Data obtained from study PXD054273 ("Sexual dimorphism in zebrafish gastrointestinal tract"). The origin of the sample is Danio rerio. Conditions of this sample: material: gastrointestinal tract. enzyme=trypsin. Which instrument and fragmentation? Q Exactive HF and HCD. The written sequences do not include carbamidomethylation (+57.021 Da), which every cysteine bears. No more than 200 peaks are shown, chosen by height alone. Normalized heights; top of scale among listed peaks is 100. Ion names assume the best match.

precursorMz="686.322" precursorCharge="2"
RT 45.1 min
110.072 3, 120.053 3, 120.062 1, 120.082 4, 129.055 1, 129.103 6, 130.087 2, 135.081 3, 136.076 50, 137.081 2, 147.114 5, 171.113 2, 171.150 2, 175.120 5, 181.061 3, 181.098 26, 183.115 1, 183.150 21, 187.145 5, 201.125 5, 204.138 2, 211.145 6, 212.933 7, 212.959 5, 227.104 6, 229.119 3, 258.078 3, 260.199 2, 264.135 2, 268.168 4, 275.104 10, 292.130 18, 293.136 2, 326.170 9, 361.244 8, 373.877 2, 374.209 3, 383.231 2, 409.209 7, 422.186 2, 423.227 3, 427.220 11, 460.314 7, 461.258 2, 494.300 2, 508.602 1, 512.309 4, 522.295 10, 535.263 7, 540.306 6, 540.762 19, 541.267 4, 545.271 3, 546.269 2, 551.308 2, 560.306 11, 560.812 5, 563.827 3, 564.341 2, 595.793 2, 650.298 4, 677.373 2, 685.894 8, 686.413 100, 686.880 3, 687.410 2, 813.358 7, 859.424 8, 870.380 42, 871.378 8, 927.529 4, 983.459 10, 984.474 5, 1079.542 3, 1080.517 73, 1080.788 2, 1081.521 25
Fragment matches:
m/z 175.120: y1
m/z 422.186: y3
m/z 535.263: y4
m/z 650.298: y5
m/z 813.358: y6
m/z 870.380: y7
m/z 983.459: y8
m/z 1080.517: y9
m/z 540.762: y9 2+
m/z 292.130: b2
m/z 595.793: y10-H2O 2+
m/z 275.104: b2-NH3
m/z 264.135: a2
m/z 171.113: int IG
m/z 183.150: int PI-CO
m/z 201.125: int N[+0.9840]L-CO
m/z 211.145: int PI
m/z 229.119: int N[+0.9840]L
m/z 268.168: int PIG
m/z 136.076: imm. Y
m/z 137.081: imm. Y iso1
m/z 293.136: b2 iso1
m/z 541.267: y9 2+ iso1
m/z 871.378: y7 iso1
m/z 1081.521: y9 iso1
Hits:
* YQPIGYN[+0.9840]LCSR (prob. 0.99)
Monoisotopic mass: 1370.6289 Da; Intensity explained: 50%; Precursor neutral mass: 1370.629 Da; Order taken from the database: Y1-Q2, C9-S10